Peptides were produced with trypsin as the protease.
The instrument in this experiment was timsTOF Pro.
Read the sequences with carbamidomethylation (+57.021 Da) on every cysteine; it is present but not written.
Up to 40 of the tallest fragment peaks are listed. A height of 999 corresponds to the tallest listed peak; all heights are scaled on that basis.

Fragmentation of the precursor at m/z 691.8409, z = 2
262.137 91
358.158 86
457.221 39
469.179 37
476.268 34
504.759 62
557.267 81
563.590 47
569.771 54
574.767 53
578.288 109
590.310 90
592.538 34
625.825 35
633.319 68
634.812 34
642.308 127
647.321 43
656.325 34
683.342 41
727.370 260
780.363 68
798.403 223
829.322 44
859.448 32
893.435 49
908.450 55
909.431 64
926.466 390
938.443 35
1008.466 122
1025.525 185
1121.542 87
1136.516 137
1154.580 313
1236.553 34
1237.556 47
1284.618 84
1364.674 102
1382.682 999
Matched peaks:
mz,ion
262.137,y2+ +DK
476.268,y4+ +TI
590.310,y5+ +N
727.370,y6+ +H
798.403,y7+ +A
926.466,y8+ +Q
1025.525,y9+ +V
1154.580,y10+ +E
642.308,y11++ +E
358.158,b3+ +VEE
457.221,b4+ +V
656.325,b6+ +QA
1008.466,b9+ +HNT
1121.542,b10+ +I
1236.553,b11+ +D
908.450,y8-H2O+
909.431,y8-NH3+
504.759,y9-NH3++
683.342,p-NH3++
1382.682,p+
1237.556,b11+ isotope
Likeliest peptide: VEEVQAHNTIDK
Probability correct: 99%
Mods: none | Precursor mass error: -11.9 ppm | Share of listed intensity explained: 75% | Backbone bonds with an ion: 11 of 11 | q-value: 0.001 | Measured neutral mass: 1381.667 Da | Specificity: one end was not made by the enzyme | Order not fixed by the main ion series: none